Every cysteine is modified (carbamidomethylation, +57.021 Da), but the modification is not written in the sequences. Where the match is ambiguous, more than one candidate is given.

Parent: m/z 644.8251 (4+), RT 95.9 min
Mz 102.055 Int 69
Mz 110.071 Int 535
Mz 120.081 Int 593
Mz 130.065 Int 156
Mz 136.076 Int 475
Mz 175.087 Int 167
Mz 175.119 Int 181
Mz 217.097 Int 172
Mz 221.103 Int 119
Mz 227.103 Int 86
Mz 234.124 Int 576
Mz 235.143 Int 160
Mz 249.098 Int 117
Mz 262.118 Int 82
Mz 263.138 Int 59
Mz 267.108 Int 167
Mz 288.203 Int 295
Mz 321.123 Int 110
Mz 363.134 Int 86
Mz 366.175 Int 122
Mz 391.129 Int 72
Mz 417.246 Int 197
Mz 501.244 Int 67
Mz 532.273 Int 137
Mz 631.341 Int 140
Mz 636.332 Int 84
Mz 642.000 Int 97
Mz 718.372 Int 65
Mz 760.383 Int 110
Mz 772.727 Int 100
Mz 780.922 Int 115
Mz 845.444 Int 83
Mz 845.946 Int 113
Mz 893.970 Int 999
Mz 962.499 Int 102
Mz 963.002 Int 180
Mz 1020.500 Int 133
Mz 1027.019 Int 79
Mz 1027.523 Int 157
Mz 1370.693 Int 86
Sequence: NFYVEHPEVARLTPYEVDELR - confident
Modifications: none; Formula: C117H174N30O36; Calculated monoisotopic mass: 2575.2707 Da; Precursor mass error: +0.2 ppm; From protein: Probable ATP-dependent RNA helicase DDX17 (DDX17, Q92841); Neutral mass: 2575.271 Da
Peak assignments:
- 175.12: y1
- 288.20: y2
- 417.25: y3
- 532.27: y4
- 631.34: y5
- 760.38: y6
- 1020.50: y8
- 780.92: y13^2+
- 845.44: y14^2+
- 893.97: y15^2+
- 962.50: y16^2+
- 642.00: y16^3+
- 1027.02: y17^2+
- 262.12: b2
- 234.12: a2
- 227.10: int(PE)
- 235.14: int(YV-CO)
- 249.10: int(EH-H2O)
- 263.14: int(YV)
- 267.11: int(EH)
- 366.18: int(VEH)
- 102.06: imm(E)
- 110.07: imm(H)
- 120.08: imm(F)
- 136.08: imm(Y)
- 845.95: y14^2+ 13C
- 963.00: y16^2+ 13C
- 1027.52: y17^2+ 13C

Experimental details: Organism(s): Homo sapiens. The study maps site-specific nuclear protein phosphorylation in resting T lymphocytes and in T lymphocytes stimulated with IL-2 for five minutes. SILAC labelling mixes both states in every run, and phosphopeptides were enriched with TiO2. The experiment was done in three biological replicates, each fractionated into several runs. Sample details: material: T lymphocyte nuclei; extract: TiO2 phosphopeptide enrichment; silac mix: resting vs IL-2 stimulated 5 min. Digestion protease: trypsin. Ions fragmented via HCD.